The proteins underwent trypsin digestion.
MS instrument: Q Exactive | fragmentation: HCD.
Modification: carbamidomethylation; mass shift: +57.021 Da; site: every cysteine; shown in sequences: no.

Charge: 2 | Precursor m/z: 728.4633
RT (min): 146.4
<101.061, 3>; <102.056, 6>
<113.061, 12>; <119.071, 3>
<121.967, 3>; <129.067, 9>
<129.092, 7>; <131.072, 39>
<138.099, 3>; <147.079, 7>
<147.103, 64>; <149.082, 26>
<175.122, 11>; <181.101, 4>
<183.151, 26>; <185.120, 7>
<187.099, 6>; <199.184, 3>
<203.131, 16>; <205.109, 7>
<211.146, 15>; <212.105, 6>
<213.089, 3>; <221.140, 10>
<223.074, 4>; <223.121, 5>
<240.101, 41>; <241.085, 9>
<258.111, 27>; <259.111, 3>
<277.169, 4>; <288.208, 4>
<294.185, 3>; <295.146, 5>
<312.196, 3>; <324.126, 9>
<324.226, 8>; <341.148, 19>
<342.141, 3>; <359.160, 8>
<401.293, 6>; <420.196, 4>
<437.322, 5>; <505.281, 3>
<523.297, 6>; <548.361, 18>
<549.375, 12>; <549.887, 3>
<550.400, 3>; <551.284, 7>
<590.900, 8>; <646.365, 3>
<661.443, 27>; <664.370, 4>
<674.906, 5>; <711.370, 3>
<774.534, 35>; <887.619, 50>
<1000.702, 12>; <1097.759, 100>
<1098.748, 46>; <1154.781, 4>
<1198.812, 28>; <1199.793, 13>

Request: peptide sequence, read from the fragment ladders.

At charge 2+, a precursor m/z of 728.4633 gives a neutral mass of 1454.912 Da.

y series, reading in from the C-terminus, initial value water plus a proton (19.018):
y1 175.122: +156.104 = R
y2 288.208: +113.086 = L/I
y3 401.293: +113.085 = L/I
y4 548.361: +147.068 = F
y5 661.443: +113.082 = L/I
y6 774.534: +113.091 = L/I
y7 887.619: +113.085 = L/I
y8 1000.702: +113.083 = L/I
y9 1097.759: +97.057 = P
y10 1198.812: +101.053 = T
The whole peptide (MH+) lies 257.11 above the last y ion, matching possibly A + W, or E + Q (order not shown)

b fragments, read from the N-terminus, starting with one proton (1.007):
b2 258.111: +257.104 = possibly A + W, or E + Q (order not shown)
b3 359.160: +101.049 = T

Sequence with mass gaps: (257.104 Da)TPLLLLFLLR. L is written for L/I.

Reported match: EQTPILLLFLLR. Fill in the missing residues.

257.104 = EQ (calculated 257.101)
The peptide's calculated mass is 1454.886 Da.

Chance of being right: 99%
Peak assignments:
| m/z | ion |
|---|---|
| 102.056 | a(1)+ |
| 175.122 | y(1)+ |
| 183.151 | int. PI-CO |
| 211.146 | int. PI |
| 240.101 | b(2)-H2O+ |
| 241.085 | b(2)-NH3+ |
| 258.111 | b(2)+ |
| 288.208 | y(2)+ |
| 294.185 | int. TPI-H2O |
| 312.196 | int. TPI |
| 341.148 | b(3)-H2O+ |
| 359.160 | b(3)+ |
| 401.293 | y(3)+ |
| 548.361 | y(4)+ |
| 549.375 | y(9)++ |
| 550.400 | int. PILLL |
| 551.284 | b(5)-H2O+ |
| 590.900 | y(10)-H2O++ |
| 661.443 | y(5)+ |
| 664.370 | b(6)-H2O+ |
| 774.534 | y(6)+ |
| 887.619 | y(7)+ |
| 1000.702 | y(8)+ |
| 1097.759 | y(9)+ |
| 1198.812 | y(10)+ |